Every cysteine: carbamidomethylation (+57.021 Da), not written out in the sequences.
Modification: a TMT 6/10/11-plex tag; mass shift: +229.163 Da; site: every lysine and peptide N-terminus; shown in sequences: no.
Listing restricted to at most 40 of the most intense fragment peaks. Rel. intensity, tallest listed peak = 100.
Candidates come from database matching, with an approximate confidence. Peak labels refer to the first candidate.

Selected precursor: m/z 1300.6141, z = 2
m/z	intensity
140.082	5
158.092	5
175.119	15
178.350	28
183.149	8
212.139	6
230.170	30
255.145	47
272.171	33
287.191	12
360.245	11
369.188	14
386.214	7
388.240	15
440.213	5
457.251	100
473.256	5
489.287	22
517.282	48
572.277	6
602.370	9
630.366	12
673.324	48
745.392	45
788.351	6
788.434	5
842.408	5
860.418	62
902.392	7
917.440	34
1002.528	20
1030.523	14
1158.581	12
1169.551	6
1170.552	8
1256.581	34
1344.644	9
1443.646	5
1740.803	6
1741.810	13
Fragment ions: 158.092 y1-NH3; 175.119 y1; 230.170 intact tag; 255.145 y2-NH3; 272.171 y2; 287.191 b1; 360.245 a2; 369.188 y3-NH3; 386.214 y3; 388.240 b2; 440.213 internal PIND; 457.251 y4; 489.287 a3; 517.282 b3; 572.277 y5; 602.370 a4; 630.366 b4; 673.324 y6; 745.392 b5; 788.351 y7; 860.418 b6; 902.392 y8; 917.440 b7; 1002.528 a8; 1030.523 b8; 1158.581 b9; 1169.551 y11; 1170.552 y11 13C; 1256.581 y12; 1344.644 b11; 1740.803 y17; 1741.810 y17 13C
Matches: {"GTELDDGIQADSGPINDTDANPR": "very high, 99%"}
Formula: C103[13C]4H171N30[15N]O44
Matched intensity: 91%
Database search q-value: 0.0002
Source protein: Caspase-7 (CASP7, P55210)
Position in protein: 188-210

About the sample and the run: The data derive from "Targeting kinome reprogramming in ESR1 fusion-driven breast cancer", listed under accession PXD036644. Organisms in this study: Homo sapiens and Mus musculus. Sample details: material: patient-derived xenograft tumor; clinical group: ER-positive breast cancer; fraction: 04. Protein digestion was performed with trypsin. Measured on LTQ Orbitrap (HCD).